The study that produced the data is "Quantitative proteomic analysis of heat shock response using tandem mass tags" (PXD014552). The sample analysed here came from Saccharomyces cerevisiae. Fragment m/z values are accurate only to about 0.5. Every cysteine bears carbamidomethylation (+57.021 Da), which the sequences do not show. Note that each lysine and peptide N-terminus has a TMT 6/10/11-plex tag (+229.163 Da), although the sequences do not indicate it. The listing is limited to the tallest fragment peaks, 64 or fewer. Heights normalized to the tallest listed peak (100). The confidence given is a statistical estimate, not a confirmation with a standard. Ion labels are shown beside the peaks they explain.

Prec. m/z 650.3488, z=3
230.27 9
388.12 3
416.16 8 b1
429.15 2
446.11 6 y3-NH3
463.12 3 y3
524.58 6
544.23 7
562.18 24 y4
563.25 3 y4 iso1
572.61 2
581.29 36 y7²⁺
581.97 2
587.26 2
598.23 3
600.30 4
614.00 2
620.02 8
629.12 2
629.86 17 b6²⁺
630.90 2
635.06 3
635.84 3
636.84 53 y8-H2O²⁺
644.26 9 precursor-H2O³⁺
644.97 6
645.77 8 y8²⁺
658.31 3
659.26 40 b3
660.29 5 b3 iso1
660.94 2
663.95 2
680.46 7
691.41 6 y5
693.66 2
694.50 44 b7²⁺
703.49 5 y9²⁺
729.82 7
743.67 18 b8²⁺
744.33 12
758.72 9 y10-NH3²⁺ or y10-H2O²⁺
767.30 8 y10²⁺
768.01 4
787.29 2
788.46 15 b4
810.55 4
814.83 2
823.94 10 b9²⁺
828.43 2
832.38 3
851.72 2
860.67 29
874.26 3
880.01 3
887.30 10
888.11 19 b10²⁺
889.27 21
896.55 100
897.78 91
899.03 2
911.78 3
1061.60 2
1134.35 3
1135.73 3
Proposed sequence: WQDELKEVCQR
Confidence in the match: high, 99%
Alternative assignments: none in contention
PTMs: only the fixed ones | Chemical formula: C79[13C]8H139N21[15N]2O25S | Matched intensity: 47% | From protein: ATP-dependent 6-phosphofructokinase subunit alpha (PFK1, P16861) | Order taken from the database: L5-K6